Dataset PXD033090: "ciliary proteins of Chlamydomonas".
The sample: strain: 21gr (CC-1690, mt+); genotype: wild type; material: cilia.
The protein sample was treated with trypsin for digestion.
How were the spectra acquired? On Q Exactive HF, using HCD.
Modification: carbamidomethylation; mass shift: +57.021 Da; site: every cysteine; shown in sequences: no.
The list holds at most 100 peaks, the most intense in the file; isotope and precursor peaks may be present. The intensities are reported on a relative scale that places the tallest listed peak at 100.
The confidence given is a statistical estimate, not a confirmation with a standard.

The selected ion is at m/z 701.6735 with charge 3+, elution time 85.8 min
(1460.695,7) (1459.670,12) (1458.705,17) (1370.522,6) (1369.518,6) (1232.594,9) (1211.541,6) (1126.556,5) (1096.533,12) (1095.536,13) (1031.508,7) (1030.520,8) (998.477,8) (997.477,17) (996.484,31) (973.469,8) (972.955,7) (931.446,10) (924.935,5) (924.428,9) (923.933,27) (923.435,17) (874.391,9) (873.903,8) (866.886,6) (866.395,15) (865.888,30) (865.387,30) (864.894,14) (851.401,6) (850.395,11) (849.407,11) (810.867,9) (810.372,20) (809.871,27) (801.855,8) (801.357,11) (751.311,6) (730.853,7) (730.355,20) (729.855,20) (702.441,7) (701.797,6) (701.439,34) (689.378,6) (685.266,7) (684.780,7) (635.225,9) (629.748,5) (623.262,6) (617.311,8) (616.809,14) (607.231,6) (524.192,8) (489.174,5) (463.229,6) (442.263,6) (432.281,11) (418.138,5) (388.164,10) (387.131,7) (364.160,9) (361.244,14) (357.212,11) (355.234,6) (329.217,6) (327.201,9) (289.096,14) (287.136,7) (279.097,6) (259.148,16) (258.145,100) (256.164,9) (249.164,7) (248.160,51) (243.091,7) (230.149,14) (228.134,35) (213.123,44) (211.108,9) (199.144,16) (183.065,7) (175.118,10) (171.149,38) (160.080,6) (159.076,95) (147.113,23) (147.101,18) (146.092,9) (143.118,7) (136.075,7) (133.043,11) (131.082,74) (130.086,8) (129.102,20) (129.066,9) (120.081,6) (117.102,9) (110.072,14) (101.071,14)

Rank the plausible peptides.
SAVVQCPEHVFCEQAITK
Probability correct: 99%

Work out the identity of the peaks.
y1: 147.113
y2: 248.160
y3: 361.244
y4: 432.281
y6: 689.378
y7: 849.407
y8: 996.484
y10^2: 616.809
y12: 1458.705
y12^2: 729.855
y13^2: 809.871
y14^2: 873.903
y15^2: 923.435
b2: 159.076
b3: 258.145
b4: 357.212
y1-H2O: 129.102
y1-NH3: 130.086
y13-NH3^2: 801.357
y14-H2O^2: 864.894
y14-NH3^2: 865.387
a2: 131.082
a3: 230.149
a4: 329.217
internal-VV-CO: 171.149
internal-VV: 199.144
internal-VQ: 228.134
internal-QC: 289.096
internal-VVQ: 327.201
internal-PEH: 364.160
internal-CPE: 387.131
internal-VQC: 388.164
internal-CEQ: 418.138
internal-PEHV: 463.229
internal-CEQA: 489.174
internal-CPEH: 524.192
imm(Q): 101.071
imm(H): 110.072
imm(F): 120.081
imm(C(cam)): 133.043
b2 13C: 160.080
y2 13C: 249.164
b3 13C: 259.148
y10^2 13C: 617.311
y12^2 13C: 730.355
y12^2 13C2: 730.853
y13-NH3^2 13C: 801.855
y13^2 13C: 810.372
y13^2 13C2: 810.867
y14-NH3^2 13C: 865.888
y14-NH3^2 13C2: 866.395
y15^2 13C: 923.933
y15^2 13C2: 924.428
y15^2 13C3: 924.935